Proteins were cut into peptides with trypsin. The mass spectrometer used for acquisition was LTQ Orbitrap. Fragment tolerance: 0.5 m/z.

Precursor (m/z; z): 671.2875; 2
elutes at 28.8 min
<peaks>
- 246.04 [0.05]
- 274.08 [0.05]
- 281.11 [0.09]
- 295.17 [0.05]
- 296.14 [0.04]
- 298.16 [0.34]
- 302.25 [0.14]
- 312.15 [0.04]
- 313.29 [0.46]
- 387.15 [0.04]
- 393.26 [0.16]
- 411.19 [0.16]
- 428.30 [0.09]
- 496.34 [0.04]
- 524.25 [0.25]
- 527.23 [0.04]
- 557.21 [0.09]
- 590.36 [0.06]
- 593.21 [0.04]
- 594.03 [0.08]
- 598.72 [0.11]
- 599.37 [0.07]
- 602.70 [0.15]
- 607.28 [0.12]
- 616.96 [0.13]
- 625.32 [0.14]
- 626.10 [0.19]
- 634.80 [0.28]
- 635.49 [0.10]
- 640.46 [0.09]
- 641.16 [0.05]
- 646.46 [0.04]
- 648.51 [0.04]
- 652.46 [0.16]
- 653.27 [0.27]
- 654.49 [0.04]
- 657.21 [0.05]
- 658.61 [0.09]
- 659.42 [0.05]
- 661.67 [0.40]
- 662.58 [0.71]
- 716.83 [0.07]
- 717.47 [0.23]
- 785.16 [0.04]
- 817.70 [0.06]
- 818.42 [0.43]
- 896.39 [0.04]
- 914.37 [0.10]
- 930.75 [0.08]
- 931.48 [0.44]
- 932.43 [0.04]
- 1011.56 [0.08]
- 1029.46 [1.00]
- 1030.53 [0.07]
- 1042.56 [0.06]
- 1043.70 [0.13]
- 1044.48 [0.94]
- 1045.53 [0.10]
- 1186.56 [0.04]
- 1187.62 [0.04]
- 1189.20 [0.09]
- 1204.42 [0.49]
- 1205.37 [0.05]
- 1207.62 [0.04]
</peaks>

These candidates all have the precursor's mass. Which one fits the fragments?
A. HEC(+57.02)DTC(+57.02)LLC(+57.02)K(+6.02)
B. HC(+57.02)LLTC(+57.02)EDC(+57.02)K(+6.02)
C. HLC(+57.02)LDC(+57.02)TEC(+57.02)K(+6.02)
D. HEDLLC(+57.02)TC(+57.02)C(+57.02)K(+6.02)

HC(+57.02)LLTC(+57.02)EDC(+57.02)K(+6.02), candidate B. Match counts for b and y ions: 5 for A, 18 for B, 9 for C and 5 for D.

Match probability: 0.99
Marked peaks: 281.11 (b2-NH3); 295.17 (y2-H2O); 298.16 (b2); 313.29 (y2); 393.26 (b3-H2O or b6++); 411.19 (b3); 428.30 (y3); 496.34 (a4); 524.25 (b4); 557.21 (y4); 602.70 (y9++); 607.28 (b5-H2O); 625.32 (b5); 662.58 (precursor-H2O++); 717.47 (y5); 818.42 (y6); 896.39 (b7-H2O); 914.37 (b7); 931.48 (y7); 932.43 (y7 isotope); 1011.56 (b8-H2O); 1029.46 (b8); 1030.53 (b8 isotope); 1044.48 (y8); 1045.53 (y8 isotope); 1186.56 (y9-H2O); 1204.42 (y9); 1205.37 (y9 isotope)